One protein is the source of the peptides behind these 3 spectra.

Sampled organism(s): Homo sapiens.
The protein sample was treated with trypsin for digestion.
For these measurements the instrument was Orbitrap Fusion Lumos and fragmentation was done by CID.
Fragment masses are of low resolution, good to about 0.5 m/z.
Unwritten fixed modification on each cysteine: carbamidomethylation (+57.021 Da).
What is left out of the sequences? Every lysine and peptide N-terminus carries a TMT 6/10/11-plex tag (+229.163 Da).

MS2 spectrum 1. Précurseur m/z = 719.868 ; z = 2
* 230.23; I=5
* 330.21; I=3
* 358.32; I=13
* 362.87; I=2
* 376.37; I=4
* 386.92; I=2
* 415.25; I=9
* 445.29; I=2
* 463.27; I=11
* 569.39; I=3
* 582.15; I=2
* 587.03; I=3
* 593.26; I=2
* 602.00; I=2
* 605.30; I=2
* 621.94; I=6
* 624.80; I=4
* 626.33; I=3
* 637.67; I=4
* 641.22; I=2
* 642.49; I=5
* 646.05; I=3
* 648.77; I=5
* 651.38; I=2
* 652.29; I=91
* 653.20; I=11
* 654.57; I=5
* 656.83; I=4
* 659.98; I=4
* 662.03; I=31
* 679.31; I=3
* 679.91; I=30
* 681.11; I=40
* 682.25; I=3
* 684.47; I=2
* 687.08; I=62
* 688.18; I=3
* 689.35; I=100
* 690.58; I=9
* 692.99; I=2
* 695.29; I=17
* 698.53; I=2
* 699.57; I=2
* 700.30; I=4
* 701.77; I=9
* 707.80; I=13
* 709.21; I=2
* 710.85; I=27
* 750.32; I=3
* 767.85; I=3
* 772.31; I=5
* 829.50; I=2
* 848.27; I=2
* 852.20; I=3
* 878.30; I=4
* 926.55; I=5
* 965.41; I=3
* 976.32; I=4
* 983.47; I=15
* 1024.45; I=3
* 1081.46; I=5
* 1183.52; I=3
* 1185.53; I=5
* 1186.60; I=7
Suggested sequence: QGPGT(+79.97)PESK 99%
Assigned peaks: 330.21: a1; 358.32: b1 or y1-H2O; 376.37: y1; 415.25: b2; 445.29: y2-H2O; 463.27: y2; 569.39: b4; 652.29: b5-H3PO4; 653.20: b5-H3PO4+i; 689.35: y4; 710.85: precursor-H2O^2; 750.32: b5; 772.31: y5-H3PO4; 878.30: b7-H3PO4; 926.55: y7-H3PO4; 965.41: b8-H3PO4; 976.32: b7; 983.47: y8-H3PO4; 1024.45: y7; 1081.46: y8

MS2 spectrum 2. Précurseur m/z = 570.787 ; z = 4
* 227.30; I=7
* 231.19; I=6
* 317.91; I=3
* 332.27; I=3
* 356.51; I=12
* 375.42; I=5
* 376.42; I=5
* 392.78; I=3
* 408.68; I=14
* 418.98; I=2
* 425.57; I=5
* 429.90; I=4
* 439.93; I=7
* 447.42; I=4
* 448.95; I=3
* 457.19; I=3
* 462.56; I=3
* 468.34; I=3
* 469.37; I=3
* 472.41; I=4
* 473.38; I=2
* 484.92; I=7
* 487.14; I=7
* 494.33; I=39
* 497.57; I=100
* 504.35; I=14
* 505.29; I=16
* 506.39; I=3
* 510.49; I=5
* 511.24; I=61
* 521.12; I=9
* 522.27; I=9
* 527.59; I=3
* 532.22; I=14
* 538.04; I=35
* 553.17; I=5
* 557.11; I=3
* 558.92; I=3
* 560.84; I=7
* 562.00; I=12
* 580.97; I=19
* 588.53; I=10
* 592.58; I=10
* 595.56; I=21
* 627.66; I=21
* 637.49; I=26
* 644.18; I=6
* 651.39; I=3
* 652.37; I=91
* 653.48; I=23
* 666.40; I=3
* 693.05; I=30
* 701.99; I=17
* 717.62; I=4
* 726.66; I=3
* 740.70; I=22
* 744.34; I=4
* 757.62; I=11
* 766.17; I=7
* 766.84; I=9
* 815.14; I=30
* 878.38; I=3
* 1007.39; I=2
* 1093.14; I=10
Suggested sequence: SSTFPEELS(+79.97)PPSHQAK 99%
Assigned peaks: 447.42: y2; 497.57: y7^2; 504.35: b7^2; 505.29: b3; 506.39: b3+i; 511.24: y11^3 or y12-H3PO4^3; 560.84: b8^2; 580.97: y8^2; 588.53: y9-H3PO4^2; 595.56: b9-H3PO4^2; 637.49: y9^2; 652.37: b4; 653.48: b4+i; 693.05: b10^2; 701.99: y10^2; 717.62: y11-H3PO4^2; 757.62: y11-H2O^2; 766.84: y11^2; 815.14: y12^2; 878.38: b6; 1007.39: b7

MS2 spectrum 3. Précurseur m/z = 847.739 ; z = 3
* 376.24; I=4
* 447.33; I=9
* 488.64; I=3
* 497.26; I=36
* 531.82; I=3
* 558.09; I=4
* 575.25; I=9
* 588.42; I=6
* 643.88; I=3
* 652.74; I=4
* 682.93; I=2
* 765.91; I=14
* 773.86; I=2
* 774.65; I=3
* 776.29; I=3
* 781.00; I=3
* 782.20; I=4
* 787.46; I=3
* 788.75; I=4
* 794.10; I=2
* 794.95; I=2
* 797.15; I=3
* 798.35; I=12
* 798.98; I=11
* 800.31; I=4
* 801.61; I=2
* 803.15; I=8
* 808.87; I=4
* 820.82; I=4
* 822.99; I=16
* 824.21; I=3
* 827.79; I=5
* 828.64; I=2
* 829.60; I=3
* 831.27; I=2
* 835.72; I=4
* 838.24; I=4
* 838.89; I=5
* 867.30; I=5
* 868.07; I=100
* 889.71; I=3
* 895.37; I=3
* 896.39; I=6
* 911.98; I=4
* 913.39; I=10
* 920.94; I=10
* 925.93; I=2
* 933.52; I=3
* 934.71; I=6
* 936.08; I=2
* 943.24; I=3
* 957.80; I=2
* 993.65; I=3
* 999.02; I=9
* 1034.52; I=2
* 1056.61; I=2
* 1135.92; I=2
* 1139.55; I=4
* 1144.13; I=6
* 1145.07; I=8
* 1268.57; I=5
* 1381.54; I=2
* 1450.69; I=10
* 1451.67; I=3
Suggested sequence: TCSSTFPEELS(+79.97)PPSHQAK 99%
Assigned peaks: 376.24: y1; 447.33: y2; 497.26: y7^2; 531.82: y8-H3PO4^2; 575.25: y3; 588.42: y9-H3PO4^2; 652.74: y10-H3PO4^2; 765.91: b11-H2O^2 or y12-H3PO4^2; 822.99: b13-H3PO4^2; 895.37: b6-H2O; 896.39: y6; 913.39: b6; 933.52: y15-H3PO4^2; 993.65: y7; 999.02: b16-H3PO4^2; 1034.52: b17-H3PO4^2; 1139.55: b8; 1268.57: b9; 1381.54: b10; 1450.69: b11-H3PO4; 1451.67: b11-H3PO4+i

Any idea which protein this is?
Nuclear mitotic apparatus protein 1 (NUMA1, Q14980).